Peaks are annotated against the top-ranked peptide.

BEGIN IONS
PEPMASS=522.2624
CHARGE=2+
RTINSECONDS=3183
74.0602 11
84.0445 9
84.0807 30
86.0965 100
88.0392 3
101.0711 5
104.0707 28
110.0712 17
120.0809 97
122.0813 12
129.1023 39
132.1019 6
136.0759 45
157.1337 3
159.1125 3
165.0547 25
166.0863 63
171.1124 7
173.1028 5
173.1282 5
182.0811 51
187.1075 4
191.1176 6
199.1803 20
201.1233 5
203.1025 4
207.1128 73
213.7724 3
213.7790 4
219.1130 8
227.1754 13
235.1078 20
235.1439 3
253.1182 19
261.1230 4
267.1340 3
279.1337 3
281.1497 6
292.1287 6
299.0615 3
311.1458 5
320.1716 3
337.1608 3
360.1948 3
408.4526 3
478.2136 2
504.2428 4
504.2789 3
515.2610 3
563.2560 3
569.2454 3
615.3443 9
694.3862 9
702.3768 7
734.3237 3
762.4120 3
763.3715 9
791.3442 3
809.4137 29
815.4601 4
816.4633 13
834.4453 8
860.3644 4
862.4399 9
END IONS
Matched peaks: 182.0811 [y1 +Y] | 281.1497 [y2 +V] | 694.3862 [y6] | 809.4137 [y7 +D] | 235.1078 [b2 +SF] | 563.2560 [b5 +DGR] | 763.3715 [b7 +IS] | 862.4399 [b8 +V] | 207.1128 [a2] | 834.4453 [a8] | 159.1125 [internal SV-CO] | 173.1282 [internal IS-CO] | 187.1075 [internal SV] | 201.1233 [internal IS] | 86.0965 [Imm-L/I] | 88.0392 [Imm-D] | 120.0809 [Imm-F] | 136.0759 [Imm-Y]
Candidate: SFDGRISVY, probability 98%
PTMs: none; Elemental formula: C47H70N12O15; Calculated mass: 1042.5084 Da; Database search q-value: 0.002; From protein: Protein transport protein Sec31A (SEC31A, O94979); Location: 323-331; Residues whose order the peaks leave open: S1-F2, G4-R5, I6-S7

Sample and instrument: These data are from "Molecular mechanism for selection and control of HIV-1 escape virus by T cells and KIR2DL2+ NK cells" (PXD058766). Species listed for the study: Homo sapiens and Human immunodeficiency virus 1. The samples were not digested with a protease. The measurements were made on Q Exactive HF.